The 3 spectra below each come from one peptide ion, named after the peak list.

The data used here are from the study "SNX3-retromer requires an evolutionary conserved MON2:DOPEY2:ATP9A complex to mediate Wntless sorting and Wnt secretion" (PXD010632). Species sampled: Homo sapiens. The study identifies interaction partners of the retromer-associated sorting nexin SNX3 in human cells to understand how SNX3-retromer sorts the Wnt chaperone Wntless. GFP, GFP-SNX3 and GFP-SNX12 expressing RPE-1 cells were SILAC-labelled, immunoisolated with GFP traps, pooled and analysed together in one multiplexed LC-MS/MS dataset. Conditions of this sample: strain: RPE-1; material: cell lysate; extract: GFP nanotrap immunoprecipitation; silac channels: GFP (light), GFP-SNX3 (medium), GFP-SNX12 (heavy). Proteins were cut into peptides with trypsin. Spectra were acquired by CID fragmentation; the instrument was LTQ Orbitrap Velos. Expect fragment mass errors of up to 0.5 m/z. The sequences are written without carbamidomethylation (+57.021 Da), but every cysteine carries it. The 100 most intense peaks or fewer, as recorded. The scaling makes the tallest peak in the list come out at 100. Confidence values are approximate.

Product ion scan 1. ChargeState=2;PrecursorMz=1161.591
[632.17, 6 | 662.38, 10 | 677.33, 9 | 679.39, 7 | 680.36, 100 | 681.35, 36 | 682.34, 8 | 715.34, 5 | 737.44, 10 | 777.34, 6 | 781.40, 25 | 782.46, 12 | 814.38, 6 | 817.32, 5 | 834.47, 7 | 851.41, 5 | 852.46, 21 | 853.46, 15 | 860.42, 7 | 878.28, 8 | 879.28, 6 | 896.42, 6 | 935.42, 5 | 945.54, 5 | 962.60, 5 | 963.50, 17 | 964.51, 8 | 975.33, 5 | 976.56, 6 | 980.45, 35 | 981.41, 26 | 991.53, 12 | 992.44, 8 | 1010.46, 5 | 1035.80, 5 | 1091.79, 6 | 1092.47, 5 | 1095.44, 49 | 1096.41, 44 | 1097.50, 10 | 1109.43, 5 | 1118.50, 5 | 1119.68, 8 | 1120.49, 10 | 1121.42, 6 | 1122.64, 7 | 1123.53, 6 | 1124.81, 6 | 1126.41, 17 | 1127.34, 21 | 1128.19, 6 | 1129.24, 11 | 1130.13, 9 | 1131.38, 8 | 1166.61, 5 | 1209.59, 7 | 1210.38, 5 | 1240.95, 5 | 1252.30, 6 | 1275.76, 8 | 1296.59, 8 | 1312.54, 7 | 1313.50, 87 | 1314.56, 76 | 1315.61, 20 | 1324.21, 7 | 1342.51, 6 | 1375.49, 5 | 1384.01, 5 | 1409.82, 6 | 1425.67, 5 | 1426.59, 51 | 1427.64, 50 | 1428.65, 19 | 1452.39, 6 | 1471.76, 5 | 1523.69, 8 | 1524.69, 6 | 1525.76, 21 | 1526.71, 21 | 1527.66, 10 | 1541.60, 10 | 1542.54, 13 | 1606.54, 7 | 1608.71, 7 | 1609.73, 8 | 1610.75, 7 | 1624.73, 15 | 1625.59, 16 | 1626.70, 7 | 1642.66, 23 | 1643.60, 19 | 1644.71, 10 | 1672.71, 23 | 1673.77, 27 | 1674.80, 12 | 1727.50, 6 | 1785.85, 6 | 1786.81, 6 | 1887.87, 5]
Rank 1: GAGSYTIM[Oxidation]VLFADQATPTSPIR[Label:13C(6)15N(4)]
Confidence in the match: 99%
Close rivals: -
Modified residues: oxidation on M8 and a heavy SILAC label on R22
Calculated monoisotopic mass: 2321.1601 Da
Share of listed intensity explained: 62%
Interpreted peaks: 632.17: b7-H2O, 662.38: y6-H2O, 680.36: y6, 681.35: y6 M+1, 781.40: y7, 782.46: y7 M+1, 834.47: y8-H2O, 852.46: y8, 853.46: y8 M+1, 878.28: b9-H2O, 896.42: b9, 963.50: y9-NH3, 964.51: y9-NH3 M+1, 980.45: y9, 991.53: b10-H2O, 992.44: b10-H2O M+1, 1095.44: y10, 1166.61: y11, 1209.59: b12-H2O, 1296.59: y12-NH3, 1313.50: y12, 1314.56: y12 M+1, 1342.51: b13, 1426.59: y13, 1427.64: y13 M+1, 1523.69: b15-H2O, 1525.76: y14, 1526.71: y14 M+1, 1541.60: b15, 1624.73: b16-H2O, 1625.59: b16-NH3, 1626.70: b16-NH3 M+1, 1642.66: b16, 1643.60: b16 M+1, 1672.71: y15, 1673.77: y15 M+1, 1785.85: y16, 1786.81: y16 M+1

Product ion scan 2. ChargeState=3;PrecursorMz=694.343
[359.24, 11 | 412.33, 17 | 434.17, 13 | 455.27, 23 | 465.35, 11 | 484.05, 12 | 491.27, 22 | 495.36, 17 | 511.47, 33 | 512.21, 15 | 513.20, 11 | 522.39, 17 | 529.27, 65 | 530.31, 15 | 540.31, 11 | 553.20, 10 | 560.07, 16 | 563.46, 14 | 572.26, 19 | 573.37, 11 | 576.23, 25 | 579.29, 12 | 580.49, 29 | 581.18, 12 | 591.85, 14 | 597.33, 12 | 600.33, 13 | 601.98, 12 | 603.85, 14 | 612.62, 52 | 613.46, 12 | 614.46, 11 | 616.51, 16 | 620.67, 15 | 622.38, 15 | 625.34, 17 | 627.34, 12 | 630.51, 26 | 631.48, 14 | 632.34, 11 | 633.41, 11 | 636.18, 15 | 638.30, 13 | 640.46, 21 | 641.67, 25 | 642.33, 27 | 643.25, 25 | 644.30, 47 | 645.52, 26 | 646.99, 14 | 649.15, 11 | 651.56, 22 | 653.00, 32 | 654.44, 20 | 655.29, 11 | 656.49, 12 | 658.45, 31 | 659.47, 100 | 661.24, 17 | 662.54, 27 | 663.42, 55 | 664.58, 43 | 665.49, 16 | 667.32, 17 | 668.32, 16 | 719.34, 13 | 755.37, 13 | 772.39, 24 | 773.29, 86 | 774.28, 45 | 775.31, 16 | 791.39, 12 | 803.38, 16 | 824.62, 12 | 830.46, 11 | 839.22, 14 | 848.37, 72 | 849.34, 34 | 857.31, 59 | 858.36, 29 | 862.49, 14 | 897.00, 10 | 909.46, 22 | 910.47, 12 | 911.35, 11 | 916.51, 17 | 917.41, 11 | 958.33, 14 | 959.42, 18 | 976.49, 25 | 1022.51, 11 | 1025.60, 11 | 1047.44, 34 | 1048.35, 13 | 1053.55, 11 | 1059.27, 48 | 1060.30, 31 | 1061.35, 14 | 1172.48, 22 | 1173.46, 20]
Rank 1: R[Label:13C(6)15N(4)]SQTSTADSDLK[Label:13C(6)15N(2)]EDGISSR[Label:13C(6)15N(4)]
Confidence in the match: 90%
Close rivals: -
Modified residues: a heavy SILAC label on R1, a heavy SILAC label on K12 and a heavy SILAC label on R19
Calculated monoisotopic mass: 2080.0027 Da
Share of listed intensity explained: 26%
Interpreted peaks: 529.27: y5, 553.20: b5-NH3, 612.62: y11++, 644.30: y6, 719.34: b13++, 773.29: y7, 774.28: y7 M+1, 857.31: b8, 858.36: b8 M+1, 909.46: y8, 910.47: y8 M+1, 1022.51: y9, 1059.27: b10, 1060.30: b10 M+1, 1172.48: b11, 1173.46: b11 M+1

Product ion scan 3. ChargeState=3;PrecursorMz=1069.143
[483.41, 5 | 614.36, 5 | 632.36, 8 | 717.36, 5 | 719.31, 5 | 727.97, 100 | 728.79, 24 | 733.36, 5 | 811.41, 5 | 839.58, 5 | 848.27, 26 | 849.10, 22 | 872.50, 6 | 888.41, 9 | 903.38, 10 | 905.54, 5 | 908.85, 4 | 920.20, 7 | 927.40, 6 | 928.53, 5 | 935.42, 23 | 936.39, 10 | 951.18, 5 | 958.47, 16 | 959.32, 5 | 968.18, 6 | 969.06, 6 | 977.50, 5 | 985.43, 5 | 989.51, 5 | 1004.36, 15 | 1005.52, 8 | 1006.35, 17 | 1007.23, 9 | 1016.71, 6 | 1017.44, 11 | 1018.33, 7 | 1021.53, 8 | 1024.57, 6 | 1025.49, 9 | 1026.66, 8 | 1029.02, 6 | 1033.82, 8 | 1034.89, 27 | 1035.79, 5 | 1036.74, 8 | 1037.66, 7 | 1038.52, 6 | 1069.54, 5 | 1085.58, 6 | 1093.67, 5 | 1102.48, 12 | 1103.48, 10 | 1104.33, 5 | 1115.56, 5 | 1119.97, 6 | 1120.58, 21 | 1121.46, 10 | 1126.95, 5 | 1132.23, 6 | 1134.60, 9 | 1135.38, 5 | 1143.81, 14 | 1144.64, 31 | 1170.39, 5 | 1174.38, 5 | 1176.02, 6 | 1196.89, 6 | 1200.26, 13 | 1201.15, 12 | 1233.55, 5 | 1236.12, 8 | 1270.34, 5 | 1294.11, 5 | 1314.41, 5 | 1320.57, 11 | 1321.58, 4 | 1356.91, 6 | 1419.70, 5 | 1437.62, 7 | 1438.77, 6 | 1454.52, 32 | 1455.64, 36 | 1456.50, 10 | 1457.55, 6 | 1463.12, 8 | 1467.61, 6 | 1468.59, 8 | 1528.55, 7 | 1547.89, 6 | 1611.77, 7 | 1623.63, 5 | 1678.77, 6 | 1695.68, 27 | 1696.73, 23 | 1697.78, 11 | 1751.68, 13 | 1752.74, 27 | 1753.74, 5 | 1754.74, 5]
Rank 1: DNSDFDLLTVSETANEPPQDEGNSFNSPR[Label:13C(6)15N(4)]
Confidence in the match: 99%
Close rivals: -
Modified residues: a heavy SILAC label on R29
Calculated monoisotopic mass: 3204.3995 Da
Share of listed intensity explained: 38%
Interpreted peaks: 483.41: y4, 717.36: y6, 727.97: y13++, 888.41: y8, 903.38: b8-NH3, 935.42: y17++, 1004.36: b9-NH3, 1005.52: b9-NH3 M+1, 1017.44: y9, 1018.33: y9 M+1, 1021.53: b9, 1034.89: y19-NH3++ or y19-H2O++, 1102.48: b10-H2O, 1120.58: b10, 1121.46: b10 M+1, 1134.60: y21-H2O++, 1143.81: y21++, 1200.26: y22++, 1454.52: y13, 1455.64: y13 M+1, 1463.12: b27++, 1751.68: b16